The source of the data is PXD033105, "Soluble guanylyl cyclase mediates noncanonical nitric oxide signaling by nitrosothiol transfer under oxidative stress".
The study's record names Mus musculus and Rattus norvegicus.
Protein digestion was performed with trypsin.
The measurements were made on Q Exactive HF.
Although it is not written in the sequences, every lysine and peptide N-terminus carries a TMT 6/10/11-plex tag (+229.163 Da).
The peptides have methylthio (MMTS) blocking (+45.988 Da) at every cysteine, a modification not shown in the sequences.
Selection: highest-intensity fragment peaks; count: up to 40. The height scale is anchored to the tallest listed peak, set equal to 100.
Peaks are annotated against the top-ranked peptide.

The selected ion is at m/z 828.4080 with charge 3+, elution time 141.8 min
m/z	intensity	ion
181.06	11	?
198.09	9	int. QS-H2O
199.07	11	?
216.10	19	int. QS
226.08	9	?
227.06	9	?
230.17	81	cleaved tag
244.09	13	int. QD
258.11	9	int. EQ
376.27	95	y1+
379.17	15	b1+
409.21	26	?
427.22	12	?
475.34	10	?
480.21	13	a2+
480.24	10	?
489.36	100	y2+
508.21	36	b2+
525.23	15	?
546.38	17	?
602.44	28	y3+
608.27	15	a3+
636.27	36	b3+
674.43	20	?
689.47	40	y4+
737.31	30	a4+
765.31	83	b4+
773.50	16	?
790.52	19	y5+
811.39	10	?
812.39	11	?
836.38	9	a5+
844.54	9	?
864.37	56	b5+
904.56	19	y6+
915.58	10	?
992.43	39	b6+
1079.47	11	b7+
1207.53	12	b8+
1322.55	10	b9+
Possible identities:
* CEQEVQSQDQENTSILK, probability 99%
Formula: C96[13C]8H173N25[15N]2O38S2 | Monoisotopic mass: 2482.2085 Da | Bonds covered: 15 of 16 | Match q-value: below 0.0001 | Observed mass: 2482.202 Da